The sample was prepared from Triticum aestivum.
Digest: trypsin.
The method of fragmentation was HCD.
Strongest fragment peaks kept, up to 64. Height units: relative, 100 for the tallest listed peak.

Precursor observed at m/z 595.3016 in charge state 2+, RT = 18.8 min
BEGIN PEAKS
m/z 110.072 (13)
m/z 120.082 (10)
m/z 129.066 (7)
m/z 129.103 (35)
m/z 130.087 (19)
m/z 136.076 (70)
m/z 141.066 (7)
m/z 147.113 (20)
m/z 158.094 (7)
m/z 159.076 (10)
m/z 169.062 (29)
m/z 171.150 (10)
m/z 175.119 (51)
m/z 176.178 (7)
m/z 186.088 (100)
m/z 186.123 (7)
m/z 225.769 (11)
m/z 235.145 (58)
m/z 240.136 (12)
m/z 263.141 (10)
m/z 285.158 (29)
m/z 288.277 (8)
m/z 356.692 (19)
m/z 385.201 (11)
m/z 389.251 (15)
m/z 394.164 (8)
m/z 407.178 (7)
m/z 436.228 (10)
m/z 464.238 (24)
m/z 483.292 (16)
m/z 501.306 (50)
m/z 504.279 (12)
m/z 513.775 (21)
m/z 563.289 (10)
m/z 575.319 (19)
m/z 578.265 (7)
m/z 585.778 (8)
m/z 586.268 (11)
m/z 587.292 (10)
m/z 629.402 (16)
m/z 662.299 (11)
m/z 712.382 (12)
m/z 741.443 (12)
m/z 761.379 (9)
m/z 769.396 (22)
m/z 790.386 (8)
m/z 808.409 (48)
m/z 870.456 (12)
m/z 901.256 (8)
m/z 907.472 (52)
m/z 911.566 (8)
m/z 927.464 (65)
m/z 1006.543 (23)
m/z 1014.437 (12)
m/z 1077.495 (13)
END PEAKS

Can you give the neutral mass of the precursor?
The value is 1188.589 Da, the product of (m/z − 1.00728) and 2.

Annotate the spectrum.
- 175.119: y1
- 389.251: y3
- 504.279: y4
- 575.319: y5
- 712.382: y6
- 356.692: y6 2+
- 769.396: y7
- 385.201: y7 2+
- 870.456: y8
- 927.464: y9
- 464.238: y9 2+
- 513.775: y10 2+
- 263.141: b2
- 158.094: y1-NH3
- 235.145: a2
- 110.072: Imm-H
- 136.076: Imm-Y

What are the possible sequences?
YVGTGHADLTR
Confidence: confident

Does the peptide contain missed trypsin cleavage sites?
No, none.

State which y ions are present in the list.
y1, y3, y4, y5, y6, y7, y8, y9 and y10.

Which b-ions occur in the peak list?
b2.

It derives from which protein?
Splicing factor subunit (LOC123182894, A0A1D5RQY5), residues 20 to 30 (not unique: other genes encoding it, 1).